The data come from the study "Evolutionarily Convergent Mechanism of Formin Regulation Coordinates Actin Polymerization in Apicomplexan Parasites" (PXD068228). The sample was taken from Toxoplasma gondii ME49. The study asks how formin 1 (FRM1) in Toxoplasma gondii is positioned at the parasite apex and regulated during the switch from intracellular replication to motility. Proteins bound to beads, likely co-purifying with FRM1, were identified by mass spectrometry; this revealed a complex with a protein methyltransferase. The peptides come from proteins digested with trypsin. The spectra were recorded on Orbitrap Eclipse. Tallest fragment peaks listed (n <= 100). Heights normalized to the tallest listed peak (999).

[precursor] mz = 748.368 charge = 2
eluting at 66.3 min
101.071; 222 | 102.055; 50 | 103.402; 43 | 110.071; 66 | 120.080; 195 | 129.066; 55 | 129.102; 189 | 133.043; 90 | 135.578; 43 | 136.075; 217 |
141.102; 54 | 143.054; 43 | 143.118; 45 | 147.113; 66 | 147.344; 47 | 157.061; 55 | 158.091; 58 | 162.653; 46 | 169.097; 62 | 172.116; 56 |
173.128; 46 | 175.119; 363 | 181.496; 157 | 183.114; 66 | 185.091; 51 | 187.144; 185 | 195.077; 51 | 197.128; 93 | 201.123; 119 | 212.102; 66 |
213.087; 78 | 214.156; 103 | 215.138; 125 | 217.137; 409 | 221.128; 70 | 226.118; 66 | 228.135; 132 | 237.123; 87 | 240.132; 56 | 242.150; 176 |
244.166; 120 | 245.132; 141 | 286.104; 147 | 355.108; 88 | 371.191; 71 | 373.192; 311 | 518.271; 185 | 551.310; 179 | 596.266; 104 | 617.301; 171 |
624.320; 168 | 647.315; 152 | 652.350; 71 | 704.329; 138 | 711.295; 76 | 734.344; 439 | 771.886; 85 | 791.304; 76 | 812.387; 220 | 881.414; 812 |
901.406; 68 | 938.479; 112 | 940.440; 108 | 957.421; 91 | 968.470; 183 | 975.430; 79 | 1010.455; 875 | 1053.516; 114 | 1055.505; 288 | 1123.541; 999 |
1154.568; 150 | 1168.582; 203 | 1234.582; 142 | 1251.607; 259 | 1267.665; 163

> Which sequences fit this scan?
MLQLEFSESQGAR
Confidence: 99%

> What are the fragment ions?
Imm-Q = 101.071, Imm-E = 102.055, Imm-F = 120.080, int. GA = 129.066, y1-NH3 = 158.091, y1 = 175.119, int. LQ-CO = 214.156, a2 = 217.137, int. LQ = 242.150, b2 = 245.132, int. QLE = 371.191, b3 = 373.192, y5 = 518.271, y11-H2O++ = 617.301, y6 = 647.315, y7 = 734.344, y8 = 881.414, y9 = 1010.455, y10 = 1123.541, y11-NH3 = 1234.582, y11 = 1251.607

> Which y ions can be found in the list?
y1, y5, y6, y7, y8, y9, y10 and y11.

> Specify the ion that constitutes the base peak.
m/z 1123.541, ion y10, the last 10 residues (LEFSESQGAR), charge 1+.